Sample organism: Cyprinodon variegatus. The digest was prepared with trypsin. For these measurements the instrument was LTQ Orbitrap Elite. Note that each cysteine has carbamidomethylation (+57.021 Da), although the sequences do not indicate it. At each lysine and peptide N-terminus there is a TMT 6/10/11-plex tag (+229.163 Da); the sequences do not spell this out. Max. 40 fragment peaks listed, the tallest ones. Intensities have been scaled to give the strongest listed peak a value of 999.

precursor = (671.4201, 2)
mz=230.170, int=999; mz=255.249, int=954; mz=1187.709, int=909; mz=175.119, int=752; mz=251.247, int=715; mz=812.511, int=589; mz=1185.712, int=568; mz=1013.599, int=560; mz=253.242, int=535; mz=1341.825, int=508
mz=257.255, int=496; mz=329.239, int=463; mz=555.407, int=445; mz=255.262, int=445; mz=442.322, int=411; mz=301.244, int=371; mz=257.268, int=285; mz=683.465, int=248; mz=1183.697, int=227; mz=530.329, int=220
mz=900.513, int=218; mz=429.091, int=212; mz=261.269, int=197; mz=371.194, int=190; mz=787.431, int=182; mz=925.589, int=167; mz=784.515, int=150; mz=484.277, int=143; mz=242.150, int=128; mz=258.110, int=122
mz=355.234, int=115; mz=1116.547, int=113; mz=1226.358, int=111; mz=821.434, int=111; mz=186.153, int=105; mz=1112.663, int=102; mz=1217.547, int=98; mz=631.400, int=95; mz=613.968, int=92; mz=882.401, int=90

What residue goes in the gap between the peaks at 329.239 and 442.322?
The gap comes to 113.083. The residue that fits is leucine or isoleucine (L/I), residue mass 113.084.

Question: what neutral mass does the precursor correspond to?
1340.826 Da [(m/z − 1.00728) × 2].

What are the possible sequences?
  VLLQELLER	0.99

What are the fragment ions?
175.119: y1 | 530.329: y4 | 787.431: y6 | 900.513: y7 | 1013.599: y8 | 329.239: b1 | 442.322: b2 | 555.407: b3 | 683.465: b4 | 812.511: b5 | 925.589: b6 | 301.244: a1 | 784.515: a5 | 1341.825: p | 355.234: internal LLQ | 371.194: internal LQE | 484.277: internal LLQE | 230.170: intact tag